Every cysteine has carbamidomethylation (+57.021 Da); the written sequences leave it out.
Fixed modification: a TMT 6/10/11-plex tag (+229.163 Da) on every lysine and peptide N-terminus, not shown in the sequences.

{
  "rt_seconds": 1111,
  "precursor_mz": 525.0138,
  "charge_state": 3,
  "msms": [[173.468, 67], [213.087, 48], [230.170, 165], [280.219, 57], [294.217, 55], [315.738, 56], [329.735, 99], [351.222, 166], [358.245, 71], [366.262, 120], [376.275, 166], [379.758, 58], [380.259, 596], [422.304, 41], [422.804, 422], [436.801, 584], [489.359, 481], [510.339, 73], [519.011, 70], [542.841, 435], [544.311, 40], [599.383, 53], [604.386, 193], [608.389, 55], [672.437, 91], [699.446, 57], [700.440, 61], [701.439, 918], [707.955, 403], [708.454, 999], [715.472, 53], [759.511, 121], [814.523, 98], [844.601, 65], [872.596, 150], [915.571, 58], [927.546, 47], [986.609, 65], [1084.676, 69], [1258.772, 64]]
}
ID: KATLPDLK, 99%
Calculated mass: 1572.0219 Da
Explained intensity: 62%
Protein: Superoxide dismutase (CTHT_0019550, G0S339)
Taxon: Chaetomium thermophilum
Observed mass: 1572.020 Da
Ions assigned: y4 at 701.439, b3^2 at 380.259, b4^2 at 436.801, y2 at 489.359, b6^2 at 542.841, y3 at 604.386, y1 at 376.275, y4^2 at 351.222, tag ion at 230.170, b4 at 872.596, b3 at 759.511, b2^2 at 329.735, y5 at 814.523, p-H2O^3 at 519.011, b6 at 1084.676, a4 at 844.601, y7 at 986.609, y6 at 915.571, b1^2 at 294.217, b7^2 at 599.383, PD internal at 213.087

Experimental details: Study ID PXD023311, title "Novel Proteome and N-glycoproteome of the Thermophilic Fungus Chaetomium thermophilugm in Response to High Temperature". The sample comes from Thermochaetoides thermophila. Sample conditions: strain: CGMCC 3.17990; material: mycelium; medium: CCM medium; time: 3 days growth; temperature: 30, 50 and 55 °C mixed in one TMT set; fraction: 1. The sample was digested using trypsin. For these measurements the instrument was Q Exactive Plus and fragmentation was done by HCD.